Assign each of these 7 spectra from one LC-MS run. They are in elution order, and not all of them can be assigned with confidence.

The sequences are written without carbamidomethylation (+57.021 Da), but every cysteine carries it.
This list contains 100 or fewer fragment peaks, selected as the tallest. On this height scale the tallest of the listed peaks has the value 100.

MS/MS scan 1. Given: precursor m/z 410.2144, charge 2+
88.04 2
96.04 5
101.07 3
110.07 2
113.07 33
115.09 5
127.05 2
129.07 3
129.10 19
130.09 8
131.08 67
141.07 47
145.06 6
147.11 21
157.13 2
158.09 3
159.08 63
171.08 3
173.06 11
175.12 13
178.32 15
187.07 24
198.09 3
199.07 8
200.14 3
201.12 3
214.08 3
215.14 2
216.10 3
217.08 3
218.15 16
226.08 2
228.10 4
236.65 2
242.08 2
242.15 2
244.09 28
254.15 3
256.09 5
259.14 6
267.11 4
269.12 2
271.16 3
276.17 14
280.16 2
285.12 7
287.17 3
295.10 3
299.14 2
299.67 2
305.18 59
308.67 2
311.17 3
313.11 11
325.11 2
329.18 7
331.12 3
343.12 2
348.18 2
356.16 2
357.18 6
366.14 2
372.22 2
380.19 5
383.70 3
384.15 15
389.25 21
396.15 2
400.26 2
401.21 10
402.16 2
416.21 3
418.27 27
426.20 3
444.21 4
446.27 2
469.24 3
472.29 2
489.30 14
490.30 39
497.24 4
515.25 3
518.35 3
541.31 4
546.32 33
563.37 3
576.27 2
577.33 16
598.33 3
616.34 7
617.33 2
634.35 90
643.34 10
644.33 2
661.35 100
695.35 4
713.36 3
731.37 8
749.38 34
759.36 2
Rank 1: SQDALTGK
P(correct): 0.60
Peak identities: y(1) (147.11), y(3) (305.18), y(4) (418.27), y(5) (489.30), b(2) (216.10), b(3) (331.12), b(4) (402.16), b(5) (515.25), y(1)-H2O (129.10), y(1)-NH3 (130.09), y(3)-H2O (287.17), y(4)-H2O (400.26), y(4)-NH3 2+ (201.12), b(2)-H2O (198.09), b(2)-NH3 (199.07), b(3)-H2O (313.11), b(4)-H2O (384.15), b(5)-H2O (497.24), precursor-H2O 2+ (401.21), D immonium (88.04), Q immonium (101.07)

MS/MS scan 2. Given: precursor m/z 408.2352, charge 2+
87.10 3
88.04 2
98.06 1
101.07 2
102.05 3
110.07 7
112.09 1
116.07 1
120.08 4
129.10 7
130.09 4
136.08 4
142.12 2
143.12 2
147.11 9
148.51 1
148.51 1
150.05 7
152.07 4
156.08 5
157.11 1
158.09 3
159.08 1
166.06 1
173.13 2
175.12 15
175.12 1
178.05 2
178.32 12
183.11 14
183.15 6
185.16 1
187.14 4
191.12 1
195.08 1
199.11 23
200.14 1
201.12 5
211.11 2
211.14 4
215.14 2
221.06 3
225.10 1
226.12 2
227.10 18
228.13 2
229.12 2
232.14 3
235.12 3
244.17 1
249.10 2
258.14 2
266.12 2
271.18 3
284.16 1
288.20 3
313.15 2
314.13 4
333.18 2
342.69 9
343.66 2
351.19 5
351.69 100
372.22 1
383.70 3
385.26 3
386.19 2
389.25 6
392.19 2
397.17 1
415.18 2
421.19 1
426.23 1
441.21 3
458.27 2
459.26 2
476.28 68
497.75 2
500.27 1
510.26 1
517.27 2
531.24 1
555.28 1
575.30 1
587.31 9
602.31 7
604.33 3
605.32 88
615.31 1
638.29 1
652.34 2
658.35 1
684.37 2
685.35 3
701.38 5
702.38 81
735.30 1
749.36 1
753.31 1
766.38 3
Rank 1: IPESTLR
P(correct): 0.95
Calculated monoisotopic mass: 814.4549 Da | Share of listed intensity explained: 70% | Backbone bonds with an ion: 6 of 6
Peak identities: y(1) (175.12), y(2) (288.20), y(3) (389.25), y(4) (476.28), y(5) (605.32), y(6) (702.38), y(6) 2+ (351.69), b(2) (211.14), y(1)-H2O (157.11), y(1)-NH3 (158.09), y(2)-NH3 (271.18), y(3)-NH3 (372.22), y(4)-H2O (458.27), y(4)-NH3 (459.26), y(5)-H2O (587.31), y(6)-H2O (684.37), y(6)-NH3 (685.35), y(6)-H2O 2+ (342.69), b(5)-H2O (510.26), a(2) (183.15), internal TL-CO (187.14), internal PE-CO (199.11), internal TL (215.14), internal PE (227.10), internal PES (314.13), internal PEST (415.18), E immonium (102.05), R-NH3 immonium (112.09)

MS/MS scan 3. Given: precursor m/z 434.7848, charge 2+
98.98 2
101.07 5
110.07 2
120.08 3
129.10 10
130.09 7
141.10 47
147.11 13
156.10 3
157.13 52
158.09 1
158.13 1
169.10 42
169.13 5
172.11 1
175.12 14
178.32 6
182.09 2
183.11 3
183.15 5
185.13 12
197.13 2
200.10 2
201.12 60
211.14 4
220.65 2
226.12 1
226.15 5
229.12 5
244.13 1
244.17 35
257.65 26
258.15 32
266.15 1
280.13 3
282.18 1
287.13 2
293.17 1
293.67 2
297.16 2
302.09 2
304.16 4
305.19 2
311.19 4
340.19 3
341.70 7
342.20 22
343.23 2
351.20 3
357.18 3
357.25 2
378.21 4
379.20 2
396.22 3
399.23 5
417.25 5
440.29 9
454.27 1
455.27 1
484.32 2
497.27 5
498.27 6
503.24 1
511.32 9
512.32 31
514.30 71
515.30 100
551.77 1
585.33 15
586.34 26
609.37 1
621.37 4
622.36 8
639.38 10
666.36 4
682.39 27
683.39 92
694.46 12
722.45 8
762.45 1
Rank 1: no peptide assigned
Several fragments fit a peptide of similar m/z: DIQAPVPK [z=2] - y(1) (147.11), b(2) (229.12), y(2) (244.17), y(3) (343.23), b(3) (357.18), y(4) (440.29), y(5) (511.32), y(6) (639.38)

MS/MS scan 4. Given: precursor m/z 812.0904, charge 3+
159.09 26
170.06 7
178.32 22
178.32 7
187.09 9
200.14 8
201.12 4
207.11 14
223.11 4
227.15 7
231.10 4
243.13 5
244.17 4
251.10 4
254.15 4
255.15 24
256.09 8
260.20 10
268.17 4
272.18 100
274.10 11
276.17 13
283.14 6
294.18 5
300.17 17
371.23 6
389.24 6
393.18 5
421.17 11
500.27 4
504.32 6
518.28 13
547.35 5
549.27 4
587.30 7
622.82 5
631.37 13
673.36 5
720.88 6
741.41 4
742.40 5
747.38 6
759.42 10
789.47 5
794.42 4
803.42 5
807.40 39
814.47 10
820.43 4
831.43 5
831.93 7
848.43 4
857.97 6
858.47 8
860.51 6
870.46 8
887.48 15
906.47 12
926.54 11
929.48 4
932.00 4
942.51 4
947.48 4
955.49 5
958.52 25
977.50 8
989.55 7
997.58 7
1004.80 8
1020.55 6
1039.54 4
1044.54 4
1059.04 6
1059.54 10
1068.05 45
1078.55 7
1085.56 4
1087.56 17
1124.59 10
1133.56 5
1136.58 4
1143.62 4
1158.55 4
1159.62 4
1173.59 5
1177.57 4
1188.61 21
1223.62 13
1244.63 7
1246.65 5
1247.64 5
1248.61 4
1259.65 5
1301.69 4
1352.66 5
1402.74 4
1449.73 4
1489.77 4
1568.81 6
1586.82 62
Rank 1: WIGSEFKPSTLTEAQQLEELK
P(correct): 0.98
Calculated monoisotopic mass: 2433.2428 Da | Share of listed intensity explained: 56% | Backbone bonds with an ion: 17 of 20
Peak identities: y(2) (260.20), y(3) (389.24), y(4) (518.28), y(5) (631.37), y(6) (759.42), y(7) (887.48), y(8) (958.52), y(9) (1087.56), y(10) (1188.61), y(11) (1301.69), y(12) (1402.74), y(13) (1489.77), y(14) (1586.82), y(15) 2+ (857.97), y(18) 2+ (1039.54), y(19) 2+ (1068.05), y(20) 2+ (1124.59), b(2) (300.17), b(7) (848.43), b(10) (1133.56), b(11) (1246.65), y(3)-H2O (371.23), y(4)-H2O (500.27), y(6)-H2O (741.41), y(6)-NH3 (742.40), y(7)-NH3 (870.46), y(14)-H2O (1568.81), y(19)-H2O 2+ (1059.04), y(19)-NH3 2+ (1059.54), a(2) (272.18), a(7) (820.43), internal TE (231.10), internal LE (243.13), internal GSE-H2O (256.09), internal GSE (274.10), internal FK (276.17), internal GSEF (421.17), W immonium (159.09), y(15) 2+ isotope (858.47)

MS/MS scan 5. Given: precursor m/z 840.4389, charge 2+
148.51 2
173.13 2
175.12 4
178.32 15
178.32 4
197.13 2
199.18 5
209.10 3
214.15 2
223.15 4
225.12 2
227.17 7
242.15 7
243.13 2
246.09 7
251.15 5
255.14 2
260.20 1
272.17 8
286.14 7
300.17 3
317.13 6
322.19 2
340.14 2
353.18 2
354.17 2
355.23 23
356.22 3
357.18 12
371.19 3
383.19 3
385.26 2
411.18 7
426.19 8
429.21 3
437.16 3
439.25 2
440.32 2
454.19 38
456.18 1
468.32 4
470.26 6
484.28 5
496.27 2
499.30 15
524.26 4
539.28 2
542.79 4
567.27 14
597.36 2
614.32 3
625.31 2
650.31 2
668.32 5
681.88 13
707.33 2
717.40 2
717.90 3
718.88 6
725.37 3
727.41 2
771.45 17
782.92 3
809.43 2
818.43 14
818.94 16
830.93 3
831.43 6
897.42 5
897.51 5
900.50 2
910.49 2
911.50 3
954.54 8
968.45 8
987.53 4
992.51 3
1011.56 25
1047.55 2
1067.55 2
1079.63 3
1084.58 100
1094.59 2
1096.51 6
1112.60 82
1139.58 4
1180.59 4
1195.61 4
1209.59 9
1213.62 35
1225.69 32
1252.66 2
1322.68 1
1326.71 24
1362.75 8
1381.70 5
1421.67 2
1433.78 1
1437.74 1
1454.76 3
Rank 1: unknown
Several fragments fit a peptide of similar m/z: LLQIEPSEPCLLIR [z=2] - y(1) (175.12), b(2) (227.17), b(3) (355.23), b(4) (468.32), b(5) (597.36), y(6) (771.45), y(7) (900.50), b(8) (910.49), y(8) (987.53), y(9) (1084.58), y(10) (1213.62), y(11) (1326.71), y(12) (1454.76)

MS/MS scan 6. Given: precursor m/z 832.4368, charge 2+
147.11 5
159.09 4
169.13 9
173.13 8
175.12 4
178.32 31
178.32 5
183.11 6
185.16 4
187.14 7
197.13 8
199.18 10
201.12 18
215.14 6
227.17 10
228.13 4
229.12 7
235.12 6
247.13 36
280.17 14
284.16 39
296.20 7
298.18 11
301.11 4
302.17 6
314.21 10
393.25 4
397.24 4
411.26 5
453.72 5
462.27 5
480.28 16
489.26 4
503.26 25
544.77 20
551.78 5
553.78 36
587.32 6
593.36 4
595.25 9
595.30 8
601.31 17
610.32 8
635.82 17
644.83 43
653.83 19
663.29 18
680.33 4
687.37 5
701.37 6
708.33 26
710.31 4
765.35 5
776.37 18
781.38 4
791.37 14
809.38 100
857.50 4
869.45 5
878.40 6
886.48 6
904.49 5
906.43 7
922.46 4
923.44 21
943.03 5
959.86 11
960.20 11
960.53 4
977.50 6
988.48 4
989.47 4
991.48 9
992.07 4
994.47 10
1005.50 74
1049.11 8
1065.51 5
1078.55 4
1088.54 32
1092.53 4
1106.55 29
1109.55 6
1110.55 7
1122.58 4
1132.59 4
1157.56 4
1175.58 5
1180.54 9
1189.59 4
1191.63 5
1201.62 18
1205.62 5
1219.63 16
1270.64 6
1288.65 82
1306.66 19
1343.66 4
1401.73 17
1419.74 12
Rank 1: no reliable match

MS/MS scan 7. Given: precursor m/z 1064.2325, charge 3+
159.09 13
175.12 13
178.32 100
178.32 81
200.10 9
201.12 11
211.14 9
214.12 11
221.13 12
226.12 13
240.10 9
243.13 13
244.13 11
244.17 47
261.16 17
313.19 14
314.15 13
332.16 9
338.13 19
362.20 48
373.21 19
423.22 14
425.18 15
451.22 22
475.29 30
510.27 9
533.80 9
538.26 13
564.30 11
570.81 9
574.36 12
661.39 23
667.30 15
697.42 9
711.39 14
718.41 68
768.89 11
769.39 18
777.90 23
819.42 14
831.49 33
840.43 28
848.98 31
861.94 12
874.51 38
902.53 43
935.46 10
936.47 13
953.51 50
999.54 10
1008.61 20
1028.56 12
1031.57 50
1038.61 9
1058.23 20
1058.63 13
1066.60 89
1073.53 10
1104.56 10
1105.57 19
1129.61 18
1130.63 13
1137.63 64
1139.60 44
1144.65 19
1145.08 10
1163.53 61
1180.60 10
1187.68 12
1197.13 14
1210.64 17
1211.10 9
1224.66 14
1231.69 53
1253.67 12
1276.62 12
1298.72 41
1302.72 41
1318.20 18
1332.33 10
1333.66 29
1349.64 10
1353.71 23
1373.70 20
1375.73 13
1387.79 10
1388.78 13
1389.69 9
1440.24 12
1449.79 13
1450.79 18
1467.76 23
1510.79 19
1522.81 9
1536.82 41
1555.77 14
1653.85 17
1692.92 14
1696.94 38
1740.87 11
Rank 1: unassigned

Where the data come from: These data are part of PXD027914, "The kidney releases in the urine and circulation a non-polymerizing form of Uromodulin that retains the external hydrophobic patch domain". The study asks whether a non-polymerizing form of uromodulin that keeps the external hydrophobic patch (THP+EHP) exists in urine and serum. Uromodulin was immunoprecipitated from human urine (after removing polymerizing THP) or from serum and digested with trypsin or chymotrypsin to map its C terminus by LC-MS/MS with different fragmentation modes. Conditions of this sample: organism: Homo sapiens; method: Orbitrap Fusion Lumos, trypsin digest, EThcD. Proteins were subjected to digestion with trypsin. How were the ions fragmented? By HCD.